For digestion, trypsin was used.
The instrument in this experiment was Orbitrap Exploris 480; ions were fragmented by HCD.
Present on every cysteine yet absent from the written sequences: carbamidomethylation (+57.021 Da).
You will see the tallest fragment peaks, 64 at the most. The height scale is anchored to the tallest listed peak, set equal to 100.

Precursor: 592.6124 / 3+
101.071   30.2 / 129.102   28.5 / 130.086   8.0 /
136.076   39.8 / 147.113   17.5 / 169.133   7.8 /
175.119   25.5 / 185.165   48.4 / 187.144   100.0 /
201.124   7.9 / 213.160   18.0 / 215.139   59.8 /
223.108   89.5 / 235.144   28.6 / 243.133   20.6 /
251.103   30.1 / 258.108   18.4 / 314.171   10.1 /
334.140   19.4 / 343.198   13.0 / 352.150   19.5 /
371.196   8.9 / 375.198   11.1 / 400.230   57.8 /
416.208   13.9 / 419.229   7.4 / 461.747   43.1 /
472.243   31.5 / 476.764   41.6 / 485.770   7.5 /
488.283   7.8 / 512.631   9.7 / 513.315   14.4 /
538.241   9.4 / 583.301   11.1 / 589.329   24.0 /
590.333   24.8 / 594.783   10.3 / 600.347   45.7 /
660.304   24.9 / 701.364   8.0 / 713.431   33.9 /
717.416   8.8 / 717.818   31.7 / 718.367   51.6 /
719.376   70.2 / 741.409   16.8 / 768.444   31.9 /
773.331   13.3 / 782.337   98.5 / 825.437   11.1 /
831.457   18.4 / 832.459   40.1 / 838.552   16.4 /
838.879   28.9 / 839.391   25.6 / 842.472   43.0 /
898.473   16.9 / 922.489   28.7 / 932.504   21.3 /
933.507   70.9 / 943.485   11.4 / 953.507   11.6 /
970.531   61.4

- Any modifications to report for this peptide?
  No modification to report.

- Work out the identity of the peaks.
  {"175.12": "y1 +R", "416.21": "y7++", "538.24": "y9++ +ED", "594.78": "y10++ +I", "660.30": "y11++ +M", "717.82": "y12++ +D", "782.34": "y13++ +E", "838.88": "y14++ +L", "213.16": "b2 +VL", "773.33": "y13-H2O++", "185.17": "a2"}

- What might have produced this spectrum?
  VLEDMIEDANREGER (confident)
Another precursor seems to contribute: TIQELSIPQR [z=2] - b2 215.14, b3 343.20, y3 400.23, b4 472.24, y4 513.32, y5 600.35, y6 713.43, y7 842.47, y8 970.53